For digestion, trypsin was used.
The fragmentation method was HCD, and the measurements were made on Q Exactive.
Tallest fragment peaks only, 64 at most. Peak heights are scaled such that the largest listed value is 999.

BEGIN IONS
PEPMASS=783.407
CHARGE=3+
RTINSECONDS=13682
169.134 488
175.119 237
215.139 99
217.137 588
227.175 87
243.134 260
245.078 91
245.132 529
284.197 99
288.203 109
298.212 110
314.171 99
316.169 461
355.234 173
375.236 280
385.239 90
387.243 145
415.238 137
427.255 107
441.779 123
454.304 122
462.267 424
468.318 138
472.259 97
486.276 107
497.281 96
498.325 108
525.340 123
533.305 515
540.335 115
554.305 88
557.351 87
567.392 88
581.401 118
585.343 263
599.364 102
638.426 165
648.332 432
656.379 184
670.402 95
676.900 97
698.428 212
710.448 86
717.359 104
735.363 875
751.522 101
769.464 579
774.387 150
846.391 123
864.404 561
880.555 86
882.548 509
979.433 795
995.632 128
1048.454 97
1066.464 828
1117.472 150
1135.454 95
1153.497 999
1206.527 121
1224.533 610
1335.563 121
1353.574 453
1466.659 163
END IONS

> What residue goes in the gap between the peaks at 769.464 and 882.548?
A gap of 113.084 fits leucine or isoleucine (L/I), residue mass 113.084.

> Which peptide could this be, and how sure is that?
LMAVGLLALLEASSDESDASSLR (prob. 0.99)

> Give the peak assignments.
m/z 1153.50: y11
m/z 735.36: y7
m/z 1066.46: y10
m/z 979.43: y9
m/z 1224.53: y12
m/z 217.14: a2
m/z 769.46: b8
m/z 864.40: y8
m/z 245.13: b2
m/z 533.31: y5
m/z 882.55: b9
m/z 316.17: b3
m/z 1353.57: y13
m/z 648.33: y6
m/z 462.27: y4
m/z 375.24: y3
m/z 585.34: b6
m/z 243.13: internal LE
m/z 175.12: y1
m/z 698.43: b7
m/z 355.23: internal GLLA
m/z 1466.66: y14
m/z 387.24: a4
m/z 415.24: b4
m/z 995.63: b10
m/z 846.39: y8-H2O
m/z 1335.56: y13-H2O
m/z 1206.53: y12-H2O
m/z 298.21: internal LLA
m/z 288.20: y2
m/z 427.26: internal ALLE
m/z 717.36: y7-H2O
m/z 215.14: internal LE-CO
m/z 284.20: internal GLL
m/z 314.17: internal LEA
m/z 472.26: b5
m/z 1048.45: y10-H2O
m/z 245.08: internal DE
m/z 227.18: internal LL
m/z 557.35: a6

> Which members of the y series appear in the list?
y1, y2, y3, y4, y5, y6, y7, y8, y9, y10, y11, y12, y13 and y14.

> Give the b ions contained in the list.
b2, b3, b4, b5, b6, b7, b8, b9 and b10.